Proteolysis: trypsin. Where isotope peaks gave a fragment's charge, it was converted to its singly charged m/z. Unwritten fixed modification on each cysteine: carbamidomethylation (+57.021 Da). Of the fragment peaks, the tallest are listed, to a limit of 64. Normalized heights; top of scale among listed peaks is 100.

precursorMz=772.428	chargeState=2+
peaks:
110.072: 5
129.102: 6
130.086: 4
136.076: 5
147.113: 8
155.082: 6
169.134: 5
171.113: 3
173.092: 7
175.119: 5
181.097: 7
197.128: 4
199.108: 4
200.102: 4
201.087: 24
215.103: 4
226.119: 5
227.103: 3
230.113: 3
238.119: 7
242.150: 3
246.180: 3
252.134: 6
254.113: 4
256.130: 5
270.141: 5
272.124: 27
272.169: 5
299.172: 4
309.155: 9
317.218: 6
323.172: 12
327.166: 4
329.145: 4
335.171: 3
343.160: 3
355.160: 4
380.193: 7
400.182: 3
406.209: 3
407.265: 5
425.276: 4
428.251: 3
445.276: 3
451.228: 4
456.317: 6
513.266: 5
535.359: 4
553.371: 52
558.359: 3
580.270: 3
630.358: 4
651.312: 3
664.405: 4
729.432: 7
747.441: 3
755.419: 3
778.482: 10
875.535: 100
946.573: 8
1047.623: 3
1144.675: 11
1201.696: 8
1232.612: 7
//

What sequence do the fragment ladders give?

The neutral mass of the precursor (m/z 772.428, 2+) is 1542.841 Da.

y series, read from the C-terminus, starting from water plus a proton (19.018):
y1 147.113: +128.095 = K
y2 246.180: +99.067 = V
y4 456.317: +210.137 = a gap, perhaps L/I + P
y5 553.371: +97.054 = P
y7 778.482: +225.111 = a gap, perhaps P + Q
y8 875.535: +97.053 = P
y9 946.573: +71.038 = A
y10 1047.623: +101.050 = T
y11 1144.675: +97.052 = P
y12 1201.696: +57.021 = G
MH+ - last y ion: 342.15 = an unread stretch

Stepping through the b ions from the N-terminus, beginning from a proton (1.007):
b2 201.087: +200.080 = a gap, perhaps A + E
b3 272.124: +71.037 = A
b4 343.160: +71.036 = A
b5 400.182: +57.022 = G

Together the steps give {200.080}AAGPTAP{225.111}P{210.137}VK, with each open stretch written as its mass.

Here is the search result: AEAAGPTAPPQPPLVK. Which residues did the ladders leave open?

200.080 Da is AE, whose residues add up to 200.080.
225.111 Da is PQ, whose residues add up to 225.111.
210.137 Da is PL, whose residues add up to 210.137.
Whole peptide: calculated 1542.841 Da, measured 1542.841.

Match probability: 0.99
Marked peaks: [(129.10, "y1-H2O"), (130.09, "y1-NH3"), (147.11, "y1"), (155.08, "int(GP)"), (171.11, "int(PT-CO)"), (173.09, "a2"), (181.10, "int(PT-H2O)"), (199.11, "int(PT)"), (200.10, "int(AAG)"), (201.09, "b2"), (226.12, "int(PQ)"), (238.12, "int(GPT-H2O)"), (246.18, "y2"), (254.11, "b3-H2O"), (256.13, "int(GPT)"), (272.12, "b3"), (323.17, "int(PPQ)"), (327.17, "int(AGPT)"), (329.15, "int(EAAG)"), (343.16, "b4"), (400.18, "b5"), (407.27, "int(PPLV)"), (456.32, "y4"), (553.37, "y5"), (580.27, "b7-H2O"), (630.36, "int(PPQPPL)"), (651.31, "b8-H2O"), (664.41, "y6-NH3"), (778.48, "y7"), (875.54, "y8"), (946.57, "y9"), (1047.62, "y10"), (1144.68, "y11"), (1201.70, "y12")]